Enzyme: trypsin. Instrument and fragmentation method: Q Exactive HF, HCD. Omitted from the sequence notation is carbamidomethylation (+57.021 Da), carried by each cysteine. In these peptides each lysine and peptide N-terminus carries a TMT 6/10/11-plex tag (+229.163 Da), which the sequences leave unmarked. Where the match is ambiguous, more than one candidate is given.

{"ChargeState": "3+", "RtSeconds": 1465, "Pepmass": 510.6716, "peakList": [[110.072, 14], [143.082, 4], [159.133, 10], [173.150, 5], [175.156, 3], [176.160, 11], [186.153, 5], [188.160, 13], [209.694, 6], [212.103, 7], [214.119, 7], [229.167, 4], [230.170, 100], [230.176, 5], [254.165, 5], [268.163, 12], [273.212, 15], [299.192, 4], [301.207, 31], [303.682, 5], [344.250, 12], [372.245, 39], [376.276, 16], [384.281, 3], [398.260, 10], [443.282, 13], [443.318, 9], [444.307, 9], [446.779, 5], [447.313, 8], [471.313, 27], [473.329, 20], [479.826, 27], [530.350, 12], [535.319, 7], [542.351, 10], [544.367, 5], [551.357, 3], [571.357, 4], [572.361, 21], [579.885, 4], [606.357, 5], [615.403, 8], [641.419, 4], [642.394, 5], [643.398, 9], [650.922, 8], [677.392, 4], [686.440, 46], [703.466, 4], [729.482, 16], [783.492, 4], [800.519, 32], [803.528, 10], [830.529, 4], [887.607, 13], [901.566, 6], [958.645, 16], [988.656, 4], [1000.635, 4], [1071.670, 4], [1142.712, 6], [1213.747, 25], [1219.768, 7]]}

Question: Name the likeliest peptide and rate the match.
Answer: AAAVPKSAK
Estimated confidence: 99%

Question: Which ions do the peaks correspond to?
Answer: 230.170 intact tag, 268.163 internal AVP, 273.212 a1, 301.207 b1, 344.250 a2, 372.245 b2, 376.276 y1, 443.282 b3, 447.313 y2, 542.351 b4, 544.367 y6(2+), 579.885 y7(2+), 615.403 y8(2+), 641.419 internal VPKS, 988.656 y5

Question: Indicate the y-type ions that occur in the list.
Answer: y1, y2, y5, y6, y7 and y8.